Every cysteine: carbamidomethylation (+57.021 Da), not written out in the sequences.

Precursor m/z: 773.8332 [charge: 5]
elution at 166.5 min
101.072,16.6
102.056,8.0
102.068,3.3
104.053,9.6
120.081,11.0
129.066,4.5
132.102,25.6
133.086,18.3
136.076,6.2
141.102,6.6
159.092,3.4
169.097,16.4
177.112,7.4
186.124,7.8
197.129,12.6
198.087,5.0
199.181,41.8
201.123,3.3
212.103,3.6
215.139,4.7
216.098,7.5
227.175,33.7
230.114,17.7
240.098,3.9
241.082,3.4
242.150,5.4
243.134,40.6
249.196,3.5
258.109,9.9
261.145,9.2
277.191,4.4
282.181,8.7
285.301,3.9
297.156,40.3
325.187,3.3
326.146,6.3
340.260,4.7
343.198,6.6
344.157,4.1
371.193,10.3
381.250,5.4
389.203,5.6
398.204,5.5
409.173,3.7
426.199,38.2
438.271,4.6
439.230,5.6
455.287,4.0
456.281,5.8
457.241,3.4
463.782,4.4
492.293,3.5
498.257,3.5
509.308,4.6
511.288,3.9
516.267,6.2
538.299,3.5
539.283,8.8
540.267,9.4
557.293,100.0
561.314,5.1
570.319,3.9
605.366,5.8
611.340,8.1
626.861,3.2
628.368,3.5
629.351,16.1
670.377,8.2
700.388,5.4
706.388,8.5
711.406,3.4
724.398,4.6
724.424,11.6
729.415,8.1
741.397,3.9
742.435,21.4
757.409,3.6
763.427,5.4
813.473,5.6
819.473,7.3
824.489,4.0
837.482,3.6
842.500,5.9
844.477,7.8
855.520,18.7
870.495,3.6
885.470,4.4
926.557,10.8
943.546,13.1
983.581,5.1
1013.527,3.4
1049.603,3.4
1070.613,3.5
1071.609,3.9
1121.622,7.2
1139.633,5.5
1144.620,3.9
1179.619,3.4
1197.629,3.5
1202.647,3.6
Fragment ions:
y1+ 132.102
y2+ 261.145
y3+ 389.203
y5+ 557.293
y6+ 670.377
y8+ 885.470
y10+ 1013.527
b2+ 227.175
b3+ 340.260
b4+ 455.287
b6+ 629.351
b7+ 742.435
b8+ 855.520
b9+ 926.557
b10+ 983.581
b11+ 1070.613
y2-H2O+ 243.134
y3-H2O+ 371.193
y5-H2O+ 539.283
y5-NH3+ 540.267
b6-H2O+ 611.340
b7-H2O+ 724.424
b12-H2O+ 1139.633
a2+ 199.181
internal AG 129.066
internal PA-CO 141.102
internal PA 169.097
internal IT-H2O 197.129
internal NT-H2O 198.087
internal SL 201.123
internal TQ-H2O 212.103
internal IT 215.139
internal NT 216.098
internal TQ 230.114
internal QE-H2O 240.098
internal QL 242.150
internal QE 258.109
internal PAL 282.181
internal PAQ 297.156
internal ITQ-H2O 325.187
internal ITQ 343.198
internal GANT 344.157
internal PALV 381.250
internal PAQE 426.199
internal PALVG 438.271
internal ITQL 456.281
internal PALVGA 509.308
Q immonium 101.072
E immonium 102.056
M immonium 104.053
b11+ M+1 1071.609
Best hit: LILDSSLIAGSSITTAITQLLTQMPALVGANTIPAQEL [fairly high]
PTMs: none | Formula: C171H294N42O56S | Mass error: +3.3 ppm | Matched intensity: 72% | Bonds covered: 16 of 37 | Source protein: Retrotransposon-like protein 1 (RTL1, A6NKG5) | Protein positions: 1126-1163 | Species: Homo sapiens

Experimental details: The sample was prepared from Homo sapiens. Experimental condition: strain: SH-SY5Y; material: cells; genotype: tetracycline-inducible TrkA expression, induced; treatment: NGF, unstimulated control (SILAC mix); method: Q Exactive, triple SILAC labelling; silac time points: 0, 10, 45 min. Fragmentation used: HCD.